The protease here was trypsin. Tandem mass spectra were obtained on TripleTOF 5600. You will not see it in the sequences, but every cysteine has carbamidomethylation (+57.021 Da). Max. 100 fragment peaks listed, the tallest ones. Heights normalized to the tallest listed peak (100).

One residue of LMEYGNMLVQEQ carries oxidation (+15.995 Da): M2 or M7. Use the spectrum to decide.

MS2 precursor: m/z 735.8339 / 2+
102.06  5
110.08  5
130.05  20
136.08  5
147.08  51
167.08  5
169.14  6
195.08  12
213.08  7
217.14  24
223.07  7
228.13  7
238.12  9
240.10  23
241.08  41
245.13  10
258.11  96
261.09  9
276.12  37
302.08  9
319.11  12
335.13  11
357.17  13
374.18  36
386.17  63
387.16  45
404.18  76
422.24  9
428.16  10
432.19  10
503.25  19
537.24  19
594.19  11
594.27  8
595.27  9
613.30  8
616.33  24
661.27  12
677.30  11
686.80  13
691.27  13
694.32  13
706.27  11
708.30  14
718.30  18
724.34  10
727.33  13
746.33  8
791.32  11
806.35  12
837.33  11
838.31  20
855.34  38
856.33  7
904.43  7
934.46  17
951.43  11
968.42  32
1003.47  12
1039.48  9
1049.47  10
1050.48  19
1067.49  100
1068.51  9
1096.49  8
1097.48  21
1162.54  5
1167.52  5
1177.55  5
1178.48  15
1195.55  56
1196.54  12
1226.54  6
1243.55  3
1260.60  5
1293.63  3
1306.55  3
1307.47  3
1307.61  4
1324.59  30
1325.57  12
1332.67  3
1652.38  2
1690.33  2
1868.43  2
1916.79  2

M7 carries the modification: LMEYGNM[Oxidation]LVQEQ. For b3+ at 374.18, b4+ at 537.24 and y9+ at 1097.48, M7 gives a match and placement on M2 gives none.

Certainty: high, 99%
Ions assigned: immonium E (102.06), y1-NH3+ (130.05), y1+ (147.08), a2+ (217.14), b2+ (245.13), y2-H2O+ (258.11), internal ME (261.09), y2+ (276.12), internal GNM[Oxidation] (319.11), b3+ (374.18), y3-H2O+ (386.17), y3+ (404.18), internal GNM[Oxidation]L (432.19), y4+ (503.25), b4+ (537.24), b5+ (594.27), y5+ (616.33), b6-NH3+ (691.27), b6+ (708.30), p-NH3++ (727.33), y6-NH3+ (746.33), b7-H2O+ (837.33), b7-NH3+ (838.31), b7+ (855.34), b8-CH4SO+ (904.43), b8+ (968.42), b9-H2O+ (1049.47), b9+ (1067.49), y9+ (1097.48), y10-CH4SO+ (1162.54), b10-H2O+ (1177.55), b10+ (1195.55), y10+ (1226.54), b11-CH4SO+ (1260.60), b11-H2O+ (1306.55), b11+ (1324.59)